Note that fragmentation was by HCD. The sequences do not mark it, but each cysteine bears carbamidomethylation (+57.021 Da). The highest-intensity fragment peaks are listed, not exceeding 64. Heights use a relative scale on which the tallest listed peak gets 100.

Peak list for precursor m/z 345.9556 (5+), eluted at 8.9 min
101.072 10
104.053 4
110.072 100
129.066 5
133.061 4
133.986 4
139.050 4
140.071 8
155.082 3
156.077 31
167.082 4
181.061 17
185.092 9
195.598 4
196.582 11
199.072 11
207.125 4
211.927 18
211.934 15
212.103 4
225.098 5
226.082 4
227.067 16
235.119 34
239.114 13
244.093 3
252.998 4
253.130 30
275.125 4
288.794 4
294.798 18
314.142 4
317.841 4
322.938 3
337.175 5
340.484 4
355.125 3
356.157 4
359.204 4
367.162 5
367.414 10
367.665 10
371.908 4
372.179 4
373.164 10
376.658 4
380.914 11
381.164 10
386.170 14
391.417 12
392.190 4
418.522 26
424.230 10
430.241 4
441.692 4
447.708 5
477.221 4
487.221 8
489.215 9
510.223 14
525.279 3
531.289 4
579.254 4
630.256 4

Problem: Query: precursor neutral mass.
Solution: The calculation (m/z − 1.00728) × 5 returns 1724.742 Da.

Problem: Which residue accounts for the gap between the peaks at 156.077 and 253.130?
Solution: Measured gap 97.053 versus residue mass 97.053: a match to proline (P).

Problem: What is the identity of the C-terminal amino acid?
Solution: Histidine [H].

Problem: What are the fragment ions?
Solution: 156.077 y(1) | 253.130 y(2) | 195.598 y(3) 2+ | 477.221 y(4) | 239.114 y(4) 2+ | 373.164 y(6) 2+ | 441.692 y(7) 2+ | 294.798 y(7) 3+ | 510.223 y(8) 2+ | 340.484 y(8) 3+ | 386.170 y(9) 3+ | 418.522 y(10) 3+ | 244.093 b(2) | 235.119 y(2)-H2O | 372.179 y(3)-H2O | 226.082 b(2)-H2O | 227.067 b(2)-NH3 | 355.125 b(3)-NH3 | 101.072 a(1) | 225.098 int HS | 275.125 int HH | 104.053 imm M | 110.072 imm H

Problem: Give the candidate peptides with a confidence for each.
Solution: QDQTPHHHMHSHPH
Estimated confidence: secure

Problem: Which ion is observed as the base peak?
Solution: m/z 110.072, ion imm H, the immonium ion of histidine.

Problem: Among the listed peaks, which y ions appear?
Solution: y1, y2, y3, y4, y6, y7, y8, y9 and y10.

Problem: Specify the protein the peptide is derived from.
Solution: Cyclic AMP-responsive element-binding protein 5 (CREB5, Q02930), residues 266 to 279.